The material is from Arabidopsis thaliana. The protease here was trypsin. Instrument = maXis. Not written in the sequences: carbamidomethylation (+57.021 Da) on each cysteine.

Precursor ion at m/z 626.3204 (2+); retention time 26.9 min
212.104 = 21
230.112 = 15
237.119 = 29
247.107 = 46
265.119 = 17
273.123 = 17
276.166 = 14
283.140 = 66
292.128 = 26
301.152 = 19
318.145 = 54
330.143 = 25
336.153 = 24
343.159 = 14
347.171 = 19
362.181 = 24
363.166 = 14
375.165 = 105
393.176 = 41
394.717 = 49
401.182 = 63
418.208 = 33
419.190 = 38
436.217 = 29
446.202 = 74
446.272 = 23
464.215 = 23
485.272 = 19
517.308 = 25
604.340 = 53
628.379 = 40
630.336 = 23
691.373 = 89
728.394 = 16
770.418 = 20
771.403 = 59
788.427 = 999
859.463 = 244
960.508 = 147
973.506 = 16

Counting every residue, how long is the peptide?
Residue count: 13.

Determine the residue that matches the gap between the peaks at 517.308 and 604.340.
Here the gap is 87.032, a match for serine (S) with its residue mass of 87.032.

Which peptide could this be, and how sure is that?
GAYTAPSSAGLTR
Posterior probability: 99%
Close rivals: none

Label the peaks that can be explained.
m/z 276.166: y2+
m/z 446.272: y4+
m/z 517.308: y5+
m/z 604.340: y6+
m/z 691.373: y7+
m/z 788.427: y8+
m/z 394.717: y8++
m/z 859.463: y9+
m/z 960.508: y10+
m/z 292.128: b3+
m/z 393.176: b4+
m/z 464.215: b5+
m/z 770.418: y8-H2O+
m/z 771.403: y8-NH3+
m/z 375.165: b4-H2O+
m/z 446.202: b5-H2O+
m/z 436.217: a5+
m/z 247.107: int(YT-H2O)
m/z 265.119: int(YT)
m/z 318.145: int(AYT-H2O)
m/z 336.153: int(AYT)
m/z 343.159: int(APSS)

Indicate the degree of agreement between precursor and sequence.
Calc. m/z 626.3200, error +0.6 ppm.

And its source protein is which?
Eukaryotic translation initiation factor 4B2 (EIF4B2, Q9SAD7), residues 62 to 74; it is shared, with other genes numbering 1.

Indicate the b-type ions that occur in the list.
b3, b4 and b5.

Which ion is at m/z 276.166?
The annotation at m/z 276.166 is y2+, which stands for the last 2 residues (TR), charge 1+.